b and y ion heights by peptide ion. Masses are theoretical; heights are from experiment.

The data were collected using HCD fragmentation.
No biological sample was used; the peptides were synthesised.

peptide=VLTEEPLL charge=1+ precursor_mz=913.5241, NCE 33
213.160; 180 [b2],
245.186; 220 [y2],
314.207; 130 [b3],
342.239; 999 [y3],
443.250; 90 [b4],
572.293; 170 [b5],
669.345; 60 [b6]

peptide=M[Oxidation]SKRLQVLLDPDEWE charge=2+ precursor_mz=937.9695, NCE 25
148.060; 50 [y1],
334.140; 170 [y2],
600.842; 130 [b10²⁺],
675.262; 999 [y5],
706.882; 200 [b12²⁺],
760.413; 60 [b6],
771.403; 500 [b13²⁺],
790.289; 170 [y6],
859.482; 130 [b7],
864.452; 390 [y14²⁺],
903.373; 60 [y7],
972.566; 140 [b8],
1016.457; 80 [y8],
1085.650; 300 [b9],
1200.677; 949 [b10],
1541.799; 70 [b13]

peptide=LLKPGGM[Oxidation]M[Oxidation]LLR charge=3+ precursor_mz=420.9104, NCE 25
175.119; 40 [y1],
227.175; 100 [b2],
274.665; 10 [y4²⁺],
288.203; 50 [y2],
357.204; 20 [b7²⁺],
401.287; 50 [y3],
453.730; 819 [y8²⁺],
517.778; 999 [y9²⁺],
548.323; 50 [y4],
574.320; 360 [y10²⁺],
809.401; 30 [y7],
906.454; 210 [y8]

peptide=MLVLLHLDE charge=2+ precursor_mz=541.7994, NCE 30
148.060; 70 [y1],
245.132; 999 [b2],
263.087; 70 [y2],
344.200; 220 [b3],
376.171; 30 [y3],
419.737; 50 [y7²⁺],
457.284; 30 [b4],
476.279; 20 [y8²⁺],
513.230; 509 [y4],
626.314; 320 [y5],
707.427; 30 [b6],
739.398; 500 [y6],
838.467; 989 [y7],
935.538; 30 [b8],
951.551; 230 [y8]

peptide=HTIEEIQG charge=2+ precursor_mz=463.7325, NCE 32
204.098; 120 [y2],
239.114; 290 [b2],
352.198; 100 [b3],
481.241; 290 [b4],
610.283; 999 [b5],
723.367; 170 [b6]

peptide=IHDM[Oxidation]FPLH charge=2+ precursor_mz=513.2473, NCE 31
156.077; 999 [y1],
251.150; 340 [b2],
269.161; 80 [y2],
366.177; 70 [b3],
366.214; 260 [y3],
456.705; 549 [y7²⁺],
660.281; 230 [b5],
757.334; 170 [b6],
775.344; 310 [y6],
870.418; 80 [b7],
912.403; 60 [y7]

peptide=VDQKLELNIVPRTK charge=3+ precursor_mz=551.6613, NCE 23
147.113; 10 [y1],
215.103; 90 [b2],
251.161; 50 [y4²⁺],
300.695; 90 [y5²⁺],
343.161; 30 [b3],
357.237; 40 [y6²⁺],
413.737; 20 [b7²⁺],
414.259; 70 [y7²⁺],
470.759; 200 [b8²⁺],
471.256; 100 [b4],
501.314; 999 [y4],
527.301; 390 [b9²⁺],
535.322; 20 [y9²⁺],
576.835; 130 [b10²⁺],
584.340; 20 [b5],
591.864; 80 [y10²⁺],
600.383; 300 [y5],
655.911; 70 [y11²⁺],
713.383; 30 [b6],
713.467; 60 [y6],
719.941; 160 [y12²⁺],
777.454; 190 [y13²⁺],
826.467; 50 [b7],
827.510; 40 [y7],
940.510; 180 [b8],
1053.594; 120 [b9]